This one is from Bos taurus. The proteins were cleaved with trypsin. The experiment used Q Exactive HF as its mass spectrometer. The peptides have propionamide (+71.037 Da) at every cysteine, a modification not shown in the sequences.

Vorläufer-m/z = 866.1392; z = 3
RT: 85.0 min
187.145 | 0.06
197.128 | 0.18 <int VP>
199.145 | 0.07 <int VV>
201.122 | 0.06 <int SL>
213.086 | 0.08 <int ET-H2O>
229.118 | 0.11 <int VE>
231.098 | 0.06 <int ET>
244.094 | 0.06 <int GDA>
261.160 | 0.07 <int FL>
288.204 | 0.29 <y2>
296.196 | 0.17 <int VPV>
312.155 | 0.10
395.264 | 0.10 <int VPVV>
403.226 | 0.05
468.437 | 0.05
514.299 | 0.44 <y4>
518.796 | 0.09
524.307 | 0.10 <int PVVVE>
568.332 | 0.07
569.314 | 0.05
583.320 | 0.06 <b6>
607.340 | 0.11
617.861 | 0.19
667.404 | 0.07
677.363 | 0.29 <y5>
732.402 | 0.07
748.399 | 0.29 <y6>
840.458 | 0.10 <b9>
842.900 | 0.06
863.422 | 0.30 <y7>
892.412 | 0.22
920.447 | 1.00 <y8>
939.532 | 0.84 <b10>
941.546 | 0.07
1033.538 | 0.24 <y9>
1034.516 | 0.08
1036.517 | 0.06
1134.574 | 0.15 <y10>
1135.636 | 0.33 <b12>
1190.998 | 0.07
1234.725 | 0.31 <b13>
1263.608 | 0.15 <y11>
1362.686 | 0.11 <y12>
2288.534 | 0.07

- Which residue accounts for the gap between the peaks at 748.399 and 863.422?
  It works out to 115.023, which fits aspartate (D) (residue mass 115.027).

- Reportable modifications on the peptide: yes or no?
  Modifications to report: none.

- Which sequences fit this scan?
  APPGFLGSLVPVVVETLGDAYPELR
Confidence: 0.99